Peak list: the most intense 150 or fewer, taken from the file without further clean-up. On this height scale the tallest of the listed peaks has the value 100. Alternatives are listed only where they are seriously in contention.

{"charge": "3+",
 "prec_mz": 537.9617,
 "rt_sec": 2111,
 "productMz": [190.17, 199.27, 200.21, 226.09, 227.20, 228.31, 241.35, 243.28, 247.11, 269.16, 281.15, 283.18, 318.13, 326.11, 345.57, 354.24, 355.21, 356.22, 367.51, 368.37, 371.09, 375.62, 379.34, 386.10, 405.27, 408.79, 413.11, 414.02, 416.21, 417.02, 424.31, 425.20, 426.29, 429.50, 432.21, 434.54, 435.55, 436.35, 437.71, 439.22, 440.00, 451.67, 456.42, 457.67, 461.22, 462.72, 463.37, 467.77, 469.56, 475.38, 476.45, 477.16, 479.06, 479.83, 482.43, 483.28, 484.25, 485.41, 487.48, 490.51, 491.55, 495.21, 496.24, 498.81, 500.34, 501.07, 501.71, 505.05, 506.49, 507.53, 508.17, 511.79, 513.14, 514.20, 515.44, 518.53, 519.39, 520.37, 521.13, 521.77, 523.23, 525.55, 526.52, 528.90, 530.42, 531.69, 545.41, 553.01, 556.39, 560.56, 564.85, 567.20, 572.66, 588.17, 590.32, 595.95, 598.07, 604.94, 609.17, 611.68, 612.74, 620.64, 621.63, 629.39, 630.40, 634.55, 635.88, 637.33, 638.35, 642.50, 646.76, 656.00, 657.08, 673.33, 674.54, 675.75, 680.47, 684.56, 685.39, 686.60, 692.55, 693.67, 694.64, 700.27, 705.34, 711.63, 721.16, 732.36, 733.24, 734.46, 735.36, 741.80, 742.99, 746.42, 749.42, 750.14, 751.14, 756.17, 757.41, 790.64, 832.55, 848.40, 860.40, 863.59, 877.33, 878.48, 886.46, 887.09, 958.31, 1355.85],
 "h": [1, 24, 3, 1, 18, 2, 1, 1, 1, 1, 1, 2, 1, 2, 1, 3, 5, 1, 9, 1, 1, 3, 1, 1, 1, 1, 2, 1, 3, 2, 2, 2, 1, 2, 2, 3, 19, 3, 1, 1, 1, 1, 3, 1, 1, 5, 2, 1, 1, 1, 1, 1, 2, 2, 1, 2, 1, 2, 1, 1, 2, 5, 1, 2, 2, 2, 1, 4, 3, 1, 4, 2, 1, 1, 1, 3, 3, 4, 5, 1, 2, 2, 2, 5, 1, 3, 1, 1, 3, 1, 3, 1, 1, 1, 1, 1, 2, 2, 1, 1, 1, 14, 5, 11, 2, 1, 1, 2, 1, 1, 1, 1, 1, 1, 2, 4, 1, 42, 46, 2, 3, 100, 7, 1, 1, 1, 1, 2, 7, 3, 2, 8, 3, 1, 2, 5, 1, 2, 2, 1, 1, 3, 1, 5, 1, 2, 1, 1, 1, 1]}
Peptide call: LIQEQHPEEELIK[Label:13C(6)]
Match confidence: strong
Mods: a heavy SILAC label on K13
Intensity explained: 43%
Backbone bonds with an ion: 6 of 12
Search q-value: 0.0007
Residues the ladder does not order: P7-K13
Fragment ions:
863.59  y7
432.21  y7^2+
501.07  y8^2+
564.85  y9^2+
629.39  y10^2+
693.67  y11^2+
750.14  y12^2+
227.20  b2
355.21  b3
749.42  b6
684.56  y11-18^2+
741.80  y12-17^2+
199.27  a2
620.64  y10-18^2+ or y10-17^2+
356.22  b3 M+1

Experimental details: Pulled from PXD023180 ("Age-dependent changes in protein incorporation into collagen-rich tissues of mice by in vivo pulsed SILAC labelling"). Sample origin: Mus musculus. Enzyme: trypsin. Fragmented using CID. The fragment scans are low resolution (about ±0.5 m/z).